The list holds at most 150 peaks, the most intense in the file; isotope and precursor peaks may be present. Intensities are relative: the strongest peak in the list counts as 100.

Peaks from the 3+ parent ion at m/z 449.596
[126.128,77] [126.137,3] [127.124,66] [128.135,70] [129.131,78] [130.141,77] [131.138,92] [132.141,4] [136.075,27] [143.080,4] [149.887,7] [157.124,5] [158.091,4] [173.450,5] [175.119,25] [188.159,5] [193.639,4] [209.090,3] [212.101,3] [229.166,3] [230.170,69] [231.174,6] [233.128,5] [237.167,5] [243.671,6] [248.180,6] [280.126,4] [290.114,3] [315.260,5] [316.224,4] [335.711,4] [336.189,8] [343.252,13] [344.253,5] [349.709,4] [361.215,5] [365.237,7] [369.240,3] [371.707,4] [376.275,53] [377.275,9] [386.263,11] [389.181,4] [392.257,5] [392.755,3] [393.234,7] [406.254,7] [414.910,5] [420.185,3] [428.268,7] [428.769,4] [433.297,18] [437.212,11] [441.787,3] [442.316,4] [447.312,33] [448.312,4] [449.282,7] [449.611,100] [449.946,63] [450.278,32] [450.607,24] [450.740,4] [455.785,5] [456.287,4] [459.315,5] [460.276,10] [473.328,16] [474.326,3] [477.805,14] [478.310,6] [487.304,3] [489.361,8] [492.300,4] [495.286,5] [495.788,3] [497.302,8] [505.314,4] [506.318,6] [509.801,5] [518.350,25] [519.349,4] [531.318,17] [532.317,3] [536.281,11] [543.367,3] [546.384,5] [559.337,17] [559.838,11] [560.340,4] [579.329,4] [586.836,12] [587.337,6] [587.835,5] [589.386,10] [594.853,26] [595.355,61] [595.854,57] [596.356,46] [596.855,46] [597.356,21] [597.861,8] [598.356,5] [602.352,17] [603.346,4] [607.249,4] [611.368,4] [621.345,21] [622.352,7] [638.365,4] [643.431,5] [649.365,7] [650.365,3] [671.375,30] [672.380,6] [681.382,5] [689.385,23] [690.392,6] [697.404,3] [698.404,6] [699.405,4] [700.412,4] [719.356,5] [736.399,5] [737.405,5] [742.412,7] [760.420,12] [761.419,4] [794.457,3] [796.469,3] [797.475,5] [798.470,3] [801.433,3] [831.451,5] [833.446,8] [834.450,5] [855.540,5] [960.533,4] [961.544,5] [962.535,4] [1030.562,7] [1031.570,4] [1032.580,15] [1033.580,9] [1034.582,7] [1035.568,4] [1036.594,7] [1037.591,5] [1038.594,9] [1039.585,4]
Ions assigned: 175.119 (y1 +R); 437.212 (y3 +FD); 536.281 (y4 +V); 649.365 (y5 +L); 736.399 (y6 +S); 833.446 (y7 +P); 386.263 (b1 +(+229.16)-R); 193.639 (b1 2+); 698.404 (b4 +QPS); 349.709 (b4 2+); 406.254 (b5 2+ +L); 455.785 (b6 2+ +V); 586.836 (b8 2+ +FD); 158.091 (y1-NH3); 420.185 (y3-NH3); 719.356 (y6-NH3); 497.302 (b2-NH3); 681.382 (b4-NH3); 794.457 (b5-NH3); 230.170 (intact tag); 126.128 (reporter); 127.124 (reporter); 128.135 (reporter); 129.131 (reporter); 130.141 (reporter); 131.138 (reporter); 132.141 (reporter M+1); 231.174 (intact tag M+1); 456.287 (b6 2+ M+1); 587.337 (b8 2+ M+1); 587.835 (b8 2+ M+2); 650.365 (y5 M+1); 699.405 (b4 M+1); 700.412 (b4 M+2); 834.450 (y7 M+1)
ID: (+229.16)-RQPSLVFDR
Estimated probability: 90%
Mods: a TMT 6/10/11-plex tag on the N-terminus | Chemical formula: C57[13C]4H100N17[15N]O16 | Backbone bonds with an ion: 7 of 8

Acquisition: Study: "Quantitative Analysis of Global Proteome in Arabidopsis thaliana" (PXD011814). Organism of origin: Arabidopsis thaliana. Experimental condition: material: seedling. The digest was prepared with trypsin. Mass spectrometer Q Exactive, fragmentation HCD.